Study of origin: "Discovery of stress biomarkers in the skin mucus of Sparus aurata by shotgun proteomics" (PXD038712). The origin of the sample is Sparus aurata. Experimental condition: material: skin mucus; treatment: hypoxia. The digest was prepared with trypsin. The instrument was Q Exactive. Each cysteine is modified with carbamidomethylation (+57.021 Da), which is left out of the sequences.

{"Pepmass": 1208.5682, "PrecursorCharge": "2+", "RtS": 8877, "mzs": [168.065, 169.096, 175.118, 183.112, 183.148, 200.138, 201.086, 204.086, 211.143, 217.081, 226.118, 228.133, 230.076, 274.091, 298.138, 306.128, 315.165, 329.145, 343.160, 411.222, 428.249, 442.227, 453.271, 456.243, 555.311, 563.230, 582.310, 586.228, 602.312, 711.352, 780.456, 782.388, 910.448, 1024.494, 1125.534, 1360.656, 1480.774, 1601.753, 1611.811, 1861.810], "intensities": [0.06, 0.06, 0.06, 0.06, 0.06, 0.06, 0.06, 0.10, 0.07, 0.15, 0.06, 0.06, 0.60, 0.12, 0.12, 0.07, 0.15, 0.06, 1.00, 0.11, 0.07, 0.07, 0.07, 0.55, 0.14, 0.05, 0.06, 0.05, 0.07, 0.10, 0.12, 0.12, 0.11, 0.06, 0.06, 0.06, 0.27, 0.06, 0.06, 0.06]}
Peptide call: DNLIVPILEEEAQNTSSAGESEA
Probability correct: 0.90
Modifications: none; Elemental formula: C100H162N26O43; Matched intensity: 65%; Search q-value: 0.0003; Source protein: MOB-like protein phocein (MOB4, A0A671YE95); Species: Sparus aurata; Neutral mass: 2415.122 Da; Order not shown by the fragments: D1-N2, P6-S17, A18-E20, S21-A23
Assignments:
183.148 → internal PI-CO
200.138 → internal NL-CO
201.086 → y2-H2O+
211.143 → internal PI
217.081 → internal ES
228.133 → internal NL
230.076 → b2+
306.128 → y3+
315.165 → a3+
329.145 → internal EAQ
343.160 → b3+
428.249 → a4+
453.271 → internal PILE
456.243 → b4+
555.311 → b5+
563.230 → y6+
582.310 → internal PILEE
711.352 → internal PILEEE
1861.810 → y18+